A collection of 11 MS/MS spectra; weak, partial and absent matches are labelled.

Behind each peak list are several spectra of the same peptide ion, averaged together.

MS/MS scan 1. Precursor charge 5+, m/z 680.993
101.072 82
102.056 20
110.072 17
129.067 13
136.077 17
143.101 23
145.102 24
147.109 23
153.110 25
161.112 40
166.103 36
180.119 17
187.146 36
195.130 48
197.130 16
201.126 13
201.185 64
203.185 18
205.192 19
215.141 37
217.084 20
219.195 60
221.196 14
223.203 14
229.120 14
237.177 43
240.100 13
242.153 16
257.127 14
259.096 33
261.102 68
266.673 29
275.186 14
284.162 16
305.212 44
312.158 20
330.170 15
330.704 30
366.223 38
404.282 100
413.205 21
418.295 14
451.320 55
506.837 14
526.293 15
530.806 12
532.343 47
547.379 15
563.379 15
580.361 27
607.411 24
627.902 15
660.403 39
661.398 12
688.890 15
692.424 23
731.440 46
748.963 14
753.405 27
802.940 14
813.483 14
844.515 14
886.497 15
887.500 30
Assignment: [iTRAQ8plex]-VQQAIDTITLLQM[Oxidation]EIEELK[iTRAQ8plex]EK[iTRAQ8plex]
Conf.: confident, 99%
Assigned peaks: 101.072 = imm Q, 102.056 = imm E, 305.212 = tag ion, 312.158 = internal-IDT-H2O, 330.170 = internal-IDT, 404.282 = b(1), 451.320 = y(1), 506.837 = y(3)(2+), 532.343 = b(2), 563.379 = y(4)(2+), 580.361 = y(2), 627.902 = y(5)(2+), 660.403 = b(3), 661.398 = b(3) 13C, 692.424 = y(6)(2+), 731.440 = b(4), 748.963 = y(7)(2+), 813.483 = y(8)(2+), 844.515 = b(5)

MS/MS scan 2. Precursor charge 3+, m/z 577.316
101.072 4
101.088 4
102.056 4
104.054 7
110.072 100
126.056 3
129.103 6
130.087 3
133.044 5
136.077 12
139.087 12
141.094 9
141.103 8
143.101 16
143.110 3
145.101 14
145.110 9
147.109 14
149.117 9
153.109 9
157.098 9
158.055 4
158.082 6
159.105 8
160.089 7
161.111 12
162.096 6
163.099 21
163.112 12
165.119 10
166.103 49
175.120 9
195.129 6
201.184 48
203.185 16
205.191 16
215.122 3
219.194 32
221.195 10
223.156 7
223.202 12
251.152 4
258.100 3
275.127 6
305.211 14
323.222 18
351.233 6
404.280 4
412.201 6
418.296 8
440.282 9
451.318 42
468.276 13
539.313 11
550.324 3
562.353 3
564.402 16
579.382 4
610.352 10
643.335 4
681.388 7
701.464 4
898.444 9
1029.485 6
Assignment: [iTRAQ8plex]-YAAAC[Carbamidomethyl]GMHIK[iTRAQ8plex]
Conf.: confident, 99%
Assigned peaks: 104.054 = imm M, 110.072 = imm H, 133.044 = imm C(cam), 136.077 = imm Y, 305.211 = tag ion, 351.233 = y(3)(2+), 440.282 = a(1), 451.318 = y(1), 468.276 = b(1), 539.313 = b(2), 564.402 = y(2), 610.352 = b(3), 681.388 = b(4), 701.464 = y(3), 898.444 = b(6), 1029.485 = b(7)

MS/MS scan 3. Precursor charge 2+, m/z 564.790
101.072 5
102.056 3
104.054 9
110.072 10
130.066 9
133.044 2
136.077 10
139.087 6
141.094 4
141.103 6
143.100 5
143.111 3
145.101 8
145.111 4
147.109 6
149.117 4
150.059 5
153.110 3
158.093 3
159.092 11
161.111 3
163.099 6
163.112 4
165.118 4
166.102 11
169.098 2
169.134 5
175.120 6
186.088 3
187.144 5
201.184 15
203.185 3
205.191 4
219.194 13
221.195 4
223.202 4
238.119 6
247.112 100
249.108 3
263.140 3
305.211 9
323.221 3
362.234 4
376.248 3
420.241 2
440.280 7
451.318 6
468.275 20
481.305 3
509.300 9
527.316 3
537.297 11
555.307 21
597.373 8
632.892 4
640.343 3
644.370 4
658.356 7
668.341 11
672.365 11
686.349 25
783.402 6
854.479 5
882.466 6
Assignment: [iTRAQ8plex]-YSMPVPM
Conf.: confident, 99%
Assigned peaks: 104.054 = imm M, 136.077 = imm Y, 150.059 = y(1), 247.112 = y(2), 305.211 = tag ion, 440.280 = a(1), 468.275 = b(1), 527.316 = a(2), 537.297 = b(2)-H2O, 555.307 = b(2), 658.356 = a(3), 668.341 = b(3)-H2O, 686.349 = b(3), 783.402 = b(4), 854.479 = a(5), 882.466 = b(5)

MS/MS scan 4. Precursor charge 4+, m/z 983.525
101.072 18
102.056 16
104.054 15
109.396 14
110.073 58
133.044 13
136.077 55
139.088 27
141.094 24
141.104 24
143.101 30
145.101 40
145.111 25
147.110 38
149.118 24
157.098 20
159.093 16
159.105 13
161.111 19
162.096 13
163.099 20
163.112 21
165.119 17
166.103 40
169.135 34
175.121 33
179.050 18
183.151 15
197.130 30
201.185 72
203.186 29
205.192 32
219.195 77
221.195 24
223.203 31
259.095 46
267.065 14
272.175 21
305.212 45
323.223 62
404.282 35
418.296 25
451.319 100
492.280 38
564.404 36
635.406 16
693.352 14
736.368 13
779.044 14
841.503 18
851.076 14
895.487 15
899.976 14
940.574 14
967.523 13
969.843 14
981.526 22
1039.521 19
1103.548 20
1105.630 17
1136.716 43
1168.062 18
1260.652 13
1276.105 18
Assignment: [iTRAQ8plex]-VMVTSHLGRPTEGEYN[Deamidated]EEFSLLPVVNYLK[iTRAQ8plex]
Conf.: probable, 90%
Assigned peaks: 102.056 = imm E, 104.054 = imm M, 110.073 = imm H, 136.077 = imm Y, 305.212 = tag ion, 404.282 = b(1), 451.319 = y(1), 564.404 = y(2), 779.044 = b(18)(3+), 841.503 = y(4), 899.976 = b(14)(2+), 940.574 = y(5), 1103.548 = b(17)(2+), 1136.716 = y(7), 1168.062 = b(18)(2+), 1276.105 = b(20)-H2O(2+)

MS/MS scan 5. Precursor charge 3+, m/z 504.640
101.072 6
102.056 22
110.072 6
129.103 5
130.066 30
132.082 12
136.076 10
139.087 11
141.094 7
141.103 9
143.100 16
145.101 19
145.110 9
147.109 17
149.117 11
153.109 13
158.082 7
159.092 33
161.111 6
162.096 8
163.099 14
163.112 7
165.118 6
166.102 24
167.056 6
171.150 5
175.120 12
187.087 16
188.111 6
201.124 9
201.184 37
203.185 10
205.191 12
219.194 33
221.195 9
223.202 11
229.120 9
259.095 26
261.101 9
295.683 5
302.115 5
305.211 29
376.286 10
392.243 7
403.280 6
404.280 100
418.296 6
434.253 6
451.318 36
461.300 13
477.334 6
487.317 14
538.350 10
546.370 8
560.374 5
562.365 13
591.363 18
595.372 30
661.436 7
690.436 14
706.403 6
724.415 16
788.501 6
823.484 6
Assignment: [iTRAQ8plex]-VWVVEGSK[iTRAQ8plex]
Conf.: confident, 99%
Assigned peaks: 102.056 = imm E, 159.092 = imm W, 305.211 = tag ion, 376.286 = a(1), 404.280 = b(1), 451.318 = y(1), 538.350 = y(2), 562.365 = a(2), 595.372 = y(3), 661.436 = a(3), 706.403 = y(4)-H2O, 724.415 = y(4), 788.501 = b(4), 823.484 = y(5)

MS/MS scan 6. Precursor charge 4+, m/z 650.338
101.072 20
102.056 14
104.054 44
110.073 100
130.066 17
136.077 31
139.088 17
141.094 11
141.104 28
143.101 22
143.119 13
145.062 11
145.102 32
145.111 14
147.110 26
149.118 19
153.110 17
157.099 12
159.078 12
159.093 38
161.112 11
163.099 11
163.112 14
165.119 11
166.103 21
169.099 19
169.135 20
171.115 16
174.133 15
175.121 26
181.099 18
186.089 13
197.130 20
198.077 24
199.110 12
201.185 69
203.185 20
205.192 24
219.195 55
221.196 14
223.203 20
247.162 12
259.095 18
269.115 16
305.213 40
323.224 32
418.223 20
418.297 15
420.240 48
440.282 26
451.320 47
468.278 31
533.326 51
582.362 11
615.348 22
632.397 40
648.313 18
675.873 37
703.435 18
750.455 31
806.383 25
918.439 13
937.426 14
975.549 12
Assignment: [iTRAQ8plex]-YFMGDK[iTRAQ8plex]PTLMSATEWGR
Conf.: confident, 99%
Assigned peaks: 102.056 = imm E, 104.054 = imm M, 136.077 = imm Y, 159.093 = imm W, 175.121 = y(1), 305.213 = tag ion, 418.223 = y(3), 440.282 = a(1), 468.278 = b(1), 615.348 = b(2), 648.313 = y(5), 675.873 = b(6)(2+), 806.383 = y(7), 918.439 = b(5), 937.426 = y(8)

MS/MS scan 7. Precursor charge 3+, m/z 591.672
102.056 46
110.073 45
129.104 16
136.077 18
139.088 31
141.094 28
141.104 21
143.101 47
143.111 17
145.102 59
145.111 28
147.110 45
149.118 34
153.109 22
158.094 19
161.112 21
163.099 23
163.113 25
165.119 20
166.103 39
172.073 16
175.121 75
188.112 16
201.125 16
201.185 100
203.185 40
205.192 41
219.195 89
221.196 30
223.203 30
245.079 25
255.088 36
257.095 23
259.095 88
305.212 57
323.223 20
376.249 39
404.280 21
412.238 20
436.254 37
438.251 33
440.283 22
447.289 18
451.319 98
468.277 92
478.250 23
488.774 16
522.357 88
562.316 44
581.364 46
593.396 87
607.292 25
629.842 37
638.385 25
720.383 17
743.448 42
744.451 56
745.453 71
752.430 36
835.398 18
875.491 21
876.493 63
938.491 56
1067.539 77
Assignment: [iTRAQ8plex]-YLGNADEIAAK[iTRAQ8plex]
Conf.: confident, 99%
Assigned peaks: 102.056 = imm E, 136.077 = imm Y, 305.212 = tag ion, 440.283 = a(1), 451.319 = y(1), 468.277 = b(1), 522.357 = y(2), 581.364 = b(2), 593.396 = y(3), 638.385 = b(3), 752.430 = b(4), 938.491 = b(6), 1067.539 = b(7)

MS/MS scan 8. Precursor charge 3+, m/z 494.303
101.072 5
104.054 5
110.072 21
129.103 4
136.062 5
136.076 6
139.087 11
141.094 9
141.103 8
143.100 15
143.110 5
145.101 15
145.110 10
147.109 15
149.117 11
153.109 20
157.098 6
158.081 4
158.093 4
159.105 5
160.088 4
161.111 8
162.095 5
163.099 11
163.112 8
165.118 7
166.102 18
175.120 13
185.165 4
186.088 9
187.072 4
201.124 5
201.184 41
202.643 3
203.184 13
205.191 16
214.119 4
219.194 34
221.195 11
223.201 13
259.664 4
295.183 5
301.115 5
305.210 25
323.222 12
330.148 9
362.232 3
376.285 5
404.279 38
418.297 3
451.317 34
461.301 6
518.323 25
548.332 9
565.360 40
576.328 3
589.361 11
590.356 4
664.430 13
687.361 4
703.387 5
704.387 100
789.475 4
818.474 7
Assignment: [iTRAQ8plex]-VNADIVNK[iTRAQ8plex]
Conf.: confident, 99%
Assigned peaks: 301.115 = internal-NAD, 305.210 = tag ion, 376.285 = a(1), 404.279 = b(1), 451.317 = y(1), 518.323 = b(2), 548.332 = y(2)-NH3, 565.360 = y(2), 589.361 = b(3), 590.356 = b(3) 13C, 664.430 = y(3), 687.361 = b(4)-NH3, 704.387 = b(4)

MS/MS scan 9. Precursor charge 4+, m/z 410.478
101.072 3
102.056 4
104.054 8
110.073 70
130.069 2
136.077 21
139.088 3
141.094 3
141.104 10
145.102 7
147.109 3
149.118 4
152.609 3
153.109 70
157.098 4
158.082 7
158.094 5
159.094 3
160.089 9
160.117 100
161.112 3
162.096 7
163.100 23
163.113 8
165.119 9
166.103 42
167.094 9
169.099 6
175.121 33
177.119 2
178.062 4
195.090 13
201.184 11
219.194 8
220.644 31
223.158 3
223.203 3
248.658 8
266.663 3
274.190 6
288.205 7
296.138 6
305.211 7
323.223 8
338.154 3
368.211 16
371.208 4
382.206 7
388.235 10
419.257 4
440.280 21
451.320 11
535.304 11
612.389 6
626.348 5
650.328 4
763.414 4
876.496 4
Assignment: [iTRAQ8plex]-YTGHLIDFNVR
Conf.: confident, 99%
Assigned peaks: 110.073 = imm H, 136.077 = imm Y, 158.094 = y(1)-NH3, 175.121 = y(1), 274.190 = y(2), 296.138 = internal-TGH, 305.211 = tag ion, 371.208 = y(3)-NH3, 382.206 = b(4)(2+), 388.235 = y(3), 440.280 = a(1), 535.304 = y(4), 626.348 = b(3), 650.328 = y(5), 763.414 = b(4), 876.496 = b(5)

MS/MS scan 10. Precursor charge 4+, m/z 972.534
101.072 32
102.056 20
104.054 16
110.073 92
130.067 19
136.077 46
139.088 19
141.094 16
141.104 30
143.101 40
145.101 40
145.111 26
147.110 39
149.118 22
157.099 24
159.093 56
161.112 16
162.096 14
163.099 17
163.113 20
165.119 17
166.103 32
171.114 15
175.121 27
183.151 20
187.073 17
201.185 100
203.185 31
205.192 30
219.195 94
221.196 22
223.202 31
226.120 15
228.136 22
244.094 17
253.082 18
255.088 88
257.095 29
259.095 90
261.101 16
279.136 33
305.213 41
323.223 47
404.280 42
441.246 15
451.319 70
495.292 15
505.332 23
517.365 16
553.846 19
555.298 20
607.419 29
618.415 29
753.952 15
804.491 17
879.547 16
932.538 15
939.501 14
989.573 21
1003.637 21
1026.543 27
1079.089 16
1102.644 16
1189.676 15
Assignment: [iTRAQ8plex]-VTLWQGLADQSNLN[Deamidated]GVDAVINLAGEPIADK[iTRAQ8plex]R
Conf.: likely, 70%
Competing matches: [iTRAQ8plex]-VTLWQGLADQSNLNGVDAVIN[Deamidated]LAGEPIADK[iTRAQ8plex]R [unlikely, 10%]
Assigned peaks (best match): 101.072 = imm Q, 102.056 = imm E, 159.093 = imm W, 175.121 = y(1), 305.213 = tag ion, 404.280 = b(1), 505.332 = b(2), 607.419 = y(2), 618.415 = b(3), 804.491 = b(4), 932.538 = b(5), 989.573 = b(6), 1003.637 = y(6), 1079.089 = y(18)(2+), 1102.644 = b(7), 1189.676 = y(8)

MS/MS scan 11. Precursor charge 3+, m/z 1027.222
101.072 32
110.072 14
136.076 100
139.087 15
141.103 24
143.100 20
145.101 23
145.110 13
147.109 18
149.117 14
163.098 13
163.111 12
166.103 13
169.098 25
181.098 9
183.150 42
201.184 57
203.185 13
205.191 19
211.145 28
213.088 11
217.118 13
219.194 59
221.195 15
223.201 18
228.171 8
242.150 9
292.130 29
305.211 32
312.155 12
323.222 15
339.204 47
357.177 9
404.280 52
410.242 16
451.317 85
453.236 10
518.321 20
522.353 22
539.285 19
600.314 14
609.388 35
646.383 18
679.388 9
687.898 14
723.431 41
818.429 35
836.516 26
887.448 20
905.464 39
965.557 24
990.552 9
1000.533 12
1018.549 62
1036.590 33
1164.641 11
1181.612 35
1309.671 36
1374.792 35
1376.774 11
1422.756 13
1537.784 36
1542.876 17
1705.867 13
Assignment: [iTRAQ8plex]-VNQGDSLYQIDPAPLQAELNSAK[iTRAQ8plex]
Conf.: confident, 99%
Assigned peaks: 101.072 = imm Q, 136.076 = imm Y, 141.103 = internal-PA-CO, 169.098 = internal-PA, 183.150 = internal-PL-CO, 211.145 = internal-PL, 213.088 = internal-DP, 242.150 = internal-QI, 292.130 = internal-YQ, 305.211 = tag ion, 339.204 = internal-PLQ, 357.177 = internal-QID, 404.280 = b(1), 410.242 = y(5)-NH3(2+), 451.317 = y(1), 518.321 = b(2), 522.353 = y(2), 539.285 = internal-PLQAE, 609.388 = y(3), 646.383 = b(3), 679.388 = y(10)-NH3(2+), 687.898 = y(10)(2+), 723.431 = y(4), 818.429 = b(5), 836.516 = y(5), 887.448 = b(6)-H2O, 905.464 = b(6), 965.557 = y(6), 990.552 = a(7), 1000.533 = b(7)-H2O, 1018.549 = b(7), 1036.590 = y(7), 1164.641 = y(8), 1181.612 = b(8), 1309.671 = b(9), 1374.792 = y(10), 1422.756 = b(10), 1537.784 = b(11), 1542.876 = y(12), 1705.867 = b(13)

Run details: Sample species: Escherichia coli. For these spectra the fragmentation method was HCD.